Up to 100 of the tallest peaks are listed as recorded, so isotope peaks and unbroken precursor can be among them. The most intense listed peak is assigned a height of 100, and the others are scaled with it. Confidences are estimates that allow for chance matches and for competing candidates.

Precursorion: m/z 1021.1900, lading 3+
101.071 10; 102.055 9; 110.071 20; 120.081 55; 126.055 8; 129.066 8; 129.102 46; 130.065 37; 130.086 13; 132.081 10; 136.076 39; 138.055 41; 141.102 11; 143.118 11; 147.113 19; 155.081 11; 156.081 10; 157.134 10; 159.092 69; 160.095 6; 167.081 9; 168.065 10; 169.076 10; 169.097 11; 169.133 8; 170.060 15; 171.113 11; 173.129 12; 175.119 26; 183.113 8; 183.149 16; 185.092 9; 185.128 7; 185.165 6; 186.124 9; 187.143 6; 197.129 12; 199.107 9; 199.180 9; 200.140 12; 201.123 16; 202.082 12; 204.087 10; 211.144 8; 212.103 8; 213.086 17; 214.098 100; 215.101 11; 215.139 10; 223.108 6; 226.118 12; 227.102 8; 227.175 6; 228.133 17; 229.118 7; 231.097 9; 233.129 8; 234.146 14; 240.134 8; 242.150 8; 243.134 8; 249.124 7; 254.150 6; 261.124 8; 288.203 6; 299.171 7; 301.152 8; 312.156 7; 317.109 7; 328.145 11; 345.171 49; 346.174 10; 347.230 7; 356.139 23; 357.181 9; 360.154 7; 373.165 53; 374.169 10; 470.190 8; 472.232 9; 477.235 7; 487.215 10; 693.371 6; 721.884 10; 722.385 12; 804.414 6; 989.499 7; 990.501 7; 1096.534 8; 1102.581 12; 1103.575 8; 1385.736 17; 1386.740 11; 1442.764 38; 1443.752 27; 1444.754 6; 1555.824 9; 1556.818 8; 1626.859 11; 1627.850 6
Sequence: WWVADSNVFTEVAIGPSVLNAARDDISK at M+1 - probable
Theoretical neutral mass: 3059.5352 Da | Intensity explained: 40% | Protein match: Isoleucine--tRNA ligase, mitochondrial (IARS2, Q9NSE4) | Position in protein: 698-725 | Measured neutral mass: 3060.548 Da (M+1 peak) | Order taken from the database: A4-V12, P16-V18, N20-A21, A22-D25
Matched peaks:
147.113: y1+
234.146: y2+
347.230: y3+
804.414: y7+
989.499: y9+
1102.581: y10+
1385.736: y13+
693.371: y13++
1442.764: y14+
721.884: y14++
1555.824: y15+
1626.859: y16+
373.165: b2+
472.232: b3+
129.102: y1-H2O+
130.086: y1-NH3+
345.171: a2+
242.150: int(AIG)
299.171: int(LNA)
301.152: int(SNV)
317.109: int(DSN)
477.235: int(VFTE)
102.055: Imm-E
120.081: Imm-F
159.092: Imm-W
160.095: Imm-W 13C
346.174: a2+ 13C
374.169: b2+ 13C
722.385: y14++ 13C
990.501: y9+ 13C
1103.575: y10+ 13C
1386.740: y13+ 13C
1556.818: y15+ 13C
1627.850: y16+ 13C

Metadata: Material from Homo sapiens was analysed. Recorded for this sample: strain: HUVEC (primary human umbilical vein endothelial cells); material: endothelial cells; treatment: interleukin 1-beta; extract: cytoplasmic fraction; method: Q Exactive, data-dependent acquisition, label-free. Proteolytic enzyme: trypsin. The data were collected using HCD fragmentation.